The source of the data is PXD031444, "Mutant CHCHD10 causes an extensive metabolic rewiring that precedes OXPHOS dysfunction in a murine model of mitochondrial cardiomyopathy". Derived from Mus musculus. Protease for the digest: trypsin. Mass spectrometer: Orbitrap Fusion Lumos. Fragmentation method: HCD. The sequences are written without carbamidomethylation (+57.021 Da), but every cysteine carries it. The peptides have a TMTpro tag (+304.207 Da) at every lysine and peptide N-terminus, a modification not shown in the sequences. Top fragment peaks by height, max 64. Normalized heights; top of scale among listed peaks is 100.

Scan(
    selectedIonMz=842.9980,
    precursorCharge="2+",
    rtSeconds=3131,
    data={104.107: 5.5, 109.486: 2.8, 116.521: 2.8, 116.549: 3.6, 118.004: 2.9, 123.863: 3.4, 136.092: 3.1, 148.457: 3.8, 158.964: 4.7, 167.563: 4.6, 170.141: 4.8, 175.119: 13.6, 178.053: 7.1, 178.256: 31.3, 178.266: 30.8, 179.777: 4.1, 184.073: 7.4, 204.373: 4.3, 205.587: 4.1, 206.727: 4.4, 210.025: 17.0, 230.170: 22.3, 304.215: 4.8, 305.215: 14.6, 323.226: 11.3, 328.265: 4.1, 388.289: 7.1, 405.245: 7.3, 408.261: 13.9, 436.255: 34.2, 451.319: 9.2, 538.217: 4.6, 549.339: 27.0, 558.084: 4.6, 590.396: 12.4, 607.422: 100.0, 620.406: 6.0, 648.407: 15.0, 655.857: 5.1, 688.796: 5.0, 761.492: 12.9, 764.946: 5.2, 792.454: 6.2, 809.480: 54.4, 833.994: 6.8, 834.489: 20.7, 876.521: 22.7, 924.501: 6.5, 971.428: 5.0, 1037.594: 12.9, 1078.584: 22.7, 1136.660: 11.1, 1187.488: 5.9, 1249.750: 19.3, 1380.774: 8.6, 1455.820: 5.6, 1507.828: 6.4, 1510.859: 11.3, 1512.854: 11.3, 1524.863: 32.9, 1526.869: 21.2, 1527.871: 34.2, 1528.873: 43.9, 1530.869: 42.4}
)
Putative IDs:
- MLVLDSDKR	almost certain, 99%
Modified residues: only the fixed ones; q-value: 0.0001; Source protein: Mitogen-activated protein kinase 14 (Mapk14, P47811); Precursor neutral mass: 1683.981 Da
Peaks accounted for: 175.119 y(1) +R; 607.422 y(2) +K; 809.480 y(4) +SD; 405.245 y(4)++; 924.501 y(5) +D; 1037.594 y(6) +L; 1136.660 y(7) +V; 1249.750 y(8) +L; 436.255 b(1) +M; 549.339 b(2) +L; 648.407 b(3) +V; 761.492 b(4) +L; 876.521 b(5) +D; 1078.584 b(7) +SD; 590.396 y(2)-NH3; 792.454 y(4)-NH3; 408.261 a(1); 620.406 a(3); 833.994 parent-H2O++; 834.489 parent-NH3++; 305.215 tag ion